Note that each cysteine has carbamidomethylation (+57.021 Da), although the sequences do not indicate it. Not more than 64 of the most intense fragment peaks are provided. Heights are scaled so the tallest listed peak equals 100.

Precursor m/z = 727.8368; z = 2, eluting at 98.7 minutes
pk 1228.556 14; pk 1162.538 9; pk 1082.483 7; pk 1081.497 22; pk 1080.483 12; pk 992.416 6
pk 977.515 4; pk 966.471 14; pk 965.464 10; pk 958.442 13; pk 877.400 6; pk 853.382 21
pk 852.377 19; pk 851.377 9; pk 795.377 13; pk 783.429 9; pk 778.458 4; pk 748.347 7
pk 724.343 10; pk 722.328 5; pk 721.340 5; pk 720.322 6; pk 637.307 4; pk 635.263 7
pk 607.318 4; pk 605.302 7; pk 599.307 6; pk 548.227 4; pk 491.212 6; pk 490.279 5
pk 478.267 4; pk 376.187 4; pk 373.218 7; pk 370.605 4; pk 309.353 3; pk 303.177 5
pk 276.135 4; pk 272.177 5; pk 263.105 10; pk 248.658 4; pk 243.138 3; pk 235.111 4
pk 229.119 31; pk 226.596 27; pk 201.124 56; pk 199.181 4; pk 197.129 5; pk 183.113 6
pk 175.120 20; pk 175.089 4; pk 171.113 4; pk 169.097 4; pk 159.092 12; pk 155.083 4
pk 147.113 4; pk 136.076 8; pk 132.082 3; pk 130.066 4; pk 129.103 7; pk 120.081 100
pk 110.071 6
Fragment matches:
120.08: Imm-F
201.12: a2
229.12: b2
175.12: y1
159.09: Imm-W
263.11: FD internal
851.38: y6
605.30: y4
491.21: b4
720.32: y5
490.28: y3
376.19: b3
Likeliest peptide: DLFDIMDDW(ox)LR
Posterior probability: 75%
Next best: none found
Observed mass: 1453.659 Da

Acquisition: Species of origin: Arabidopsis thaliana. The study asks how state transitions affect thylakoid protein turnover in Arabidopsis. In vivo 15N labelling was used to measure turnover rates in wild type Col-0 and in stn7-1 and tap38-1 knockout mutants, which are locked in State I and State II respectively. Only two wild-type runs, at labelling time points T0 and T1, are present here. Thylakoid proteins reduced (TCEP), alkylated (iodoacetamide), trypsin in-solution digest, C18 desalting; nano-LC (Ultimate 3000, PepMap C18) on Orbitrap Exploris 240 with a long acetonitrile gradient; 15N metabolic labelling for turnover. Sample details: strain: Col-0; genotype: wild type; treatment: 15N metabolic labelling. Cleaved with trypsin. The spectra come from Orbitrap Exploris 240, and fragmentation was by HCD.